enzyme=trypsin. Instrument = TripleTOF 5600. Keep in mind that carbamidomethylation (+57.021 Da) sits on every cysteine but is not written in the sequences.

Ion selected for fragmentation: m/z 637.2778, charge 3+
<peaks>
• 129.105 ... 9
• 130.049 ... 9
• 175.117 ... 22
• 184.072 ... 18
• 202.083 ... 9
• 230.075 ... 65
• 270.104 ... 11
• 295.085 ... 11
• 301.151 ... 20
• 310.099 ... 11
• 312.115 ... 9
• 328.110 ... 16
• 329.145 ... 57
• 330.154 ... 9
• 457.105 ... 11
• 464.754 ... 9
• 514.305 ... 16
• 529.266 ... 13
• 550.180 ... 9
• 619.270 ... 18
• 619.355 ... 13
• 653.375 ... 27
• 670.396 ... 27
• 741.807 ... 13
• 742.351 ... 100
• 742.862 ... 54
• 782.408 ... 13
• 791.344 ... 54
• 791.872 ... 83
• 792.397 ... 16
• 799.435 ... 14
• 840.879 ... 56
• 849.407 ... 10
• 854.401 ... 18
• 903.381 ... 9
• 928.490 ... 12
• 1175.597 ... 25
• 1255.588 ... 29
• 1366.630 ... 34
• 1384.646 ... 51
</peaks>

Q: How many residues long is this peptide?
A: Its length is 15 residues.

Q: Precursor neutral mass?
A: It comes to 1908.812 Da, via (m/z − 1.00728) × 3.

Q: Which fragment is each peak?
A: [(175.117, "y1 +R"), (670.396, "y5"), (799.435, "y6 +E"), (928.490, "y7 +E"), (464.754, "y7^2"), (529.266, "y8^2 +E"), (741.807, "y11^2 +ES(+79.97)E"), (791.344, "y12^2 +V"), (840.879, "y13^2 +V"), (230.075, "b2 +ND"), (329.145, "b3 +V"), (653.375, "y5-NH3"), (782.408, "y6-NH3"), (1255.588, "y10-H3PO4"), (1384.646, "y11-H3PO4"), (742.351, "y12-H3PO4^2"), (849.407, "y14-H3PO4^2"), (312.115, "b3-NH3"), (202.083, "a2"), (301.151, "a3")]

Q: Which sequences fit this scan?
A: NDVVES(+79.97)EEEEPEIRR - confident, 99%

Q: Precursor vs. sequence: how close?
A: The mass error is +0.7 ppm, as the calculated m/z is 637.2774.

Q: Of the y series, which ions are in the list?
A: y1, y5, y6, y7, y8, y11, y12 and y13.

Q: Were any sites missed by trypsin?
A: Cleavage was missed after R14, for a total of 1.

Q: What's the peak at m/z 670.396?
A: The ion observed at m/z 670.396 is y5. It represents the last 5 residues (PEIRR), charge 1+.